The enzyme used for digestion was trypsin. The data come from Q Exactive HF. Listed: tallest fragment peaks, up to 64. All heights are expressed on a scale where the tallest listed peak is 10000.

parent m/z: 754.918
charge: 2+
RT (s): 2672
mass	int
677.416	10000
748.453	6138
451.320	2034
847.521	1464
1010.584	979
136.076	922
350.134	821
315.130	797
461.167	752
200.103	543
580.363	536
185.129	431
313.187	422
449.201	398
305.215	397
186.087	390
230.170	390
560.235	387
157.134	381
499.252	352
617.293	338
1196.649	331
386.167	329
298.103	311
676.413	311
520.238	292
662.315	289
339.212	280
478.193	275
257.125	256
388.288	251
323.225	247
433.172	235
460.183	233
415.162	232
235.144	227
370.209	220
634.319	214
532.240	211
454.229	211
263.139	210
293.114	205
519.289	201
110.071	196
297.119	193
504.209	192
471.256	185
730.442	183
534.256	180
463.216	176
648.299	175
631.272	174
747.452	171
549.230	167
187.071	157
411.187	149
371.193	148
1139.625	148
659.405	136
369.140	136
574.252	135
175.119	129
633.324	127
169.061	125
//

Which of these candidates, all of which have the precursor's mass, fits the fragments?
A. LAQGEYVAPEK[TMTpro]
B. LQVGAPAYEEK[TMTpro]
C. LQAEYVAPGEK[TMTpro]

A, sequence LAQGEYVAPEK[TMTpro]. Tally of matched b and y ions: 13 for A, 2 for B and 4 for C.

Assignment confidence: very strong
Explained peaks:
mz,ion
677.416,y3
748.453,y4
451.320,y1
847.521,y5
1010.584,y6
136.076,imm. Y
350.134,internal-GEY
315.130,internal-QGE
200.103,internal-AQ
580.363,y2
185.129,b2
313.187,b3
449.201,internal-GEYV
305.215,cleaved tag
186.087,internal-QG
157.134,a2
499.252,b5
1196.649,y8
386.167,internal-AQGE
662.315,b6
478.193,internal-QGEY
257.125,internal-AQG
235.144,internal-YV-CO
370.209,b4
634.319,a6
263.139,internal-YV
293.114,internal-EY
297.119,internal-QGE-H2O
471.256,a5
730.442,y4-H2O
463.216,internal-EYVA
187.071,internal-GE
1139.625,y7
659.405,y3-H2O
169.061,internal-GE-H2O